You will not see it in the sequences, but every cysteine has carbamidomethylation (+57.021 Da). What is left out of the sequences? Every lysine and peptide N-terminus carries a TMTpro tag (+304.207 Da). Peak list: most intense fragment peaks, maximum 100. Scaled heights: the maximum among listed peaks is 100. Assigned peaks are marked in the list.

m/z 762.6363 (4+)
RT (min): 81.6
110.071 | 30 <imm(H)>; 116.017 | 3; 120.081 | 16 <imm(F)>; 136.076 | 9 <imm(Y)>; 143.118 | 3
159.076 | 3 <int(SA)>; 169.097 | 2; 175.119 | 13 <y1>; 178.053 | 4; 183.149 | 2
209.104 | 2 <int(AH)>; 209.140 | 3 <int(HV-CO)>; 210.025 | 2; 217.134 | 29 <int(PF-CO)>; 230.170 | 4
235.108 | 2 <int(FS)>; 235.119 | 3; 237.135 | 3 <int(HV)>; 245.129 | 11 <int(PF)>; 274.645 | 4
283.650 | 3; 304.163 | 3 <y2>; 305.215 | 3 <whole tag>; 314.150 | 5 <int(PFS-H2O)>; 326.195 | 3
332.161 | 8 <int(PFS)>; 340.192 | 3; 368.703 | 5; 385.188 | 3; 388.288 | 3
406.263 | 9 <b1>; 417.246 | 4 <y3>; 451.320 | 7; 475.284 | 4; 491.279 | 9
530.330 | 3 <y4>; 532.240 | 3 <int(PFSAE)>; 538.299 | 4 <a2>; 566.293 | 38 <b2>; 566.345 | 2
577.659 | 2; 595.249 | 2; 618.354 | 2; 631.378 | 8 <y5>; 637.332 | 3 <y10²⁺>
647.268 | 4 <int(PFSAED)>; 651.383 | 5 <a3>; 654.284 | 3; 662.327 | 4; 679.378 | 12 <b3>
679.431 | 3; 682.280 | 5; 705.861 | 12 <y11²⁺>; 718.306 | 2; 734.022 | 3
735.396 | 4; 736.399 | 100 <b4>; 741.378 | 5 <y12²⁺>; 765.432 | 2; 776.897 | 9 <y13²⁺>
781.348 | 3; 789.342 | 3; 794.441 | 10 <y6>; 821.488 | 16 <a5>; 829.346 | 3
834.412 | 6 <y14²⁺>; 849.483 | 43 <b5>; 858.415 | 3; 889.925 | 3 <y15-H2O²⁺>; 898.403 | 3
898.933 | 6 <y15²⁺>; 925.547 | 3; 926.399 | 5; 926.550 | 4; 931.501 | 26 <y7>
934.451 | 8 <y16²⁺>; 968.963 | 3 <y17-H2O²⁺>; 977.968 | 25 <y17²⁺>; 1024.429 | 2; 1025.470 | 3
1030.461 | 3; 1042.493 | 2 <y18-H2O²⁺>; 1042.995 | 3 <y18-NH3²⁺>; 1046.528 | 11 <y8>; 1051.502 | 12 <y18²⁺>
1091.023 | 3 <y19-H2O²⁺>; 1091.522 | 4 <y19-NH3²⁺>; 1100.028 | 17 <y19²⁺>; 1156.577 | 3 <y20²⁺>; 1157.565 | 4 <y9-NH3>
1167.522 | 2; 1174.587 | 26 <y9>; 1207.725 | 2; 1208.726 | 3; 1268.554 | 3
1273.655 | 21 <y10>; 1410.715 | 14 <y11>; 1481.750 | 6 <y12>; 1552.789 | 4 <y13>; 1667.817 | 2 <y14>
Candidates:
1. TCIGLPFSAEDAAHVQDHYTLLER [confident]
Monoisotopic mass: 3046.5143 Da
Protein: Spermatogenesis-defective protein 39 homolog (Vipas39, Q8BGQ1)
Position in protein: 274-297
Taxon: Mus musculus
Neutral mass: 3046.516 Da

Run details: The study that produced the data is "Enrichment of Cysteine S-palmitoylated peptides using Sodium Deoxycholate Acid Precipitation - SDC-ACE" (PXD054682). The study covers Acyrthosiphon pisum and Mus musculus. Carbonate membrane enrichment, NEM blocking of free cysteines, Lys-C/trypsin digestion, TMTpro labelling, SDC acid precipitation, DTT de-palmitoylation and iodoacetamide alkylation, high-pH RP fractionation into 20 fractions; nanoLC C18, Orbitrap Exploris 480, HCD. The sample: material: tissue membrane protein fraction (pooled TMT mix of six tissues); tmt channels: kidney, heart, brain, liver, brown adipose tissue, white adipose tissue (2 replicates each), tissue mixture; extract: SDC-ACE enriched de-palmitoylated peptides; method: TMTpro labelling, high pH RP fractionation, Orbitrap Exploris 480, HCD; fraction: high pH fraction 05. Proteins were proteolysed with trypsin. Fragmentation = HCD.